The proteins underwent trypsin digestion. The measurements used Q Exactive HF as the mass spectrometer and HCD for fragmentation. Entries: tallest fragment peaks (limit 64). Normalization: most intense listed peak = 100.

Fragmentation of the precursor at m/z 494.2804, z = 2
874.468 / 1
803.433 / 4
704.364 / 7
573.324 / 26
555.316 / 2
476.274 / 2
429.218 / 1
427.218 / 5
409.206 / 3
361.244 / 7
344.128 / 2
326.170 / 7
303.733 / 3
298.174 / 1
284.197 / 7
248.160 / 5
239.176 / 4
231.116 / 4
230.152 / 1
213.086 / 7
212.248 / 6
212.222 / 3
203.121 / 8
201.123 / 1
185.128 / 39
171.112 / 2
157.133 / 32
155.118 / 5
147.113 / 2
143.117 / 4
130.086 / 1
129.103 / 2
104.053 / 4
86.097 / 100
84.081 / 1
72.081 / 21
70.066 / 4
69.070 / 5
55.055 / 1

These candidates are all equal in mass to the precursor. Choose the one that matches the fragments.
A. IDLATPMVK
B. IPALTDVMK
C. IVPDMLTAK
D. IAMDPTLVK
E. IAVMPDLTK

It is E, IAVMPDLTK.

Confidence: 0.99
Identified fragments:
* 70.07 = imm. P
* 72.08 = imm. V
* 84.08 = imm. K-NH3
* 86.10 = imm. L/I
* 104.05 = imm. M
* 129.10 = y1-H2O
* 130.09 = y1-NH3
* 143.12 = AV-CO internal
* 147.11 = y1
* 157.13 = a2
* 171.11 = AV internal
* 185.13 = b2
* 203.12 = VM-CO internal
* 213.09 = PD internal
* 230.15 = y2-H2O
* 231.12 = VM internal
* 248.16 = y2
* 284.20 = b3
* 326.17 = PDL internal
* 344.13 = MPD internal
* 361.24 = y3
* 427.22 = PDLT internal
* 476.27 = y4
* 555.32 = y5-H2O
* 573.32 = y5
* 704.36 = y6
* 803.43 = y7
* 874.47 = y8